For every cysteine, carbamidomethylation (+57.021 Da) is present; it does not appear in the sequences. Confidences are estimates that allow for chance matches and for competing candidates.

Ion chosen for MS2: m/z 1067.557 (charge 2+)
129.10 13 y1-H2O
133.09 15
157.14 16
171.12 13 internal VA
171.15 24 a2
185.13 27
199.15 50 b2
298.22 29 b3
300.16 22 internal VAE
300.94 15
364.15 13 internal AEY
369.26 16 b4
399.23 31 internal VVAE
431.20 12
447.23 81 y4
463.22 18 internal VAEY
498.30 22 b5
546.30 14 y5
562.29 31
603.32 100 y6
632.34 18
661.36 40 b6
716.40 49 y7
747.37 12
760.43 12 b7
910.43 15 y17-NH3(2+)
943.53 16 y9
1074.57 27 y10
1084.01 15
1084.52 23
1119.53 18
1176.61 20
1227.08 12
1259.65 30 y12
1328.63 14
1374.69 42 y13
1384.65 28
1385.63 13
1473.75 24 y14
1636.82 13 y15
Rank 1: VVVAEYVN[Deamidated]GQMNIIGVGNEK, very high, 99%
PTMs: deamidation on N8; Formula: C93H152N24O31S; Calculated monoisotopic mass: 2133.0776 Da; Explained intensity: 71%; Bond coverage: 13 of 19; Source protein: Cell division protein FtsA (ftsA, A0AAW8RCV2); Location: 19-38; Protein's organism: Carnobacterium divergens; Order not fixed by the main ion series: G9-Q10, N12-I13, G17-K20

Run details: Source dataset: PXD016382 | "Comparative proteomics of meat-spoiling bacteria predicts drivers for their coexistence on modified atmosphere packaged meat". Recorded for this sample: material: bacterial cells; medium: meat simulation medium; time: exponential growth phase. For digestion, trypsin was used. The instrument was Q Exactive HF-X, and the fragmentation method was HCD.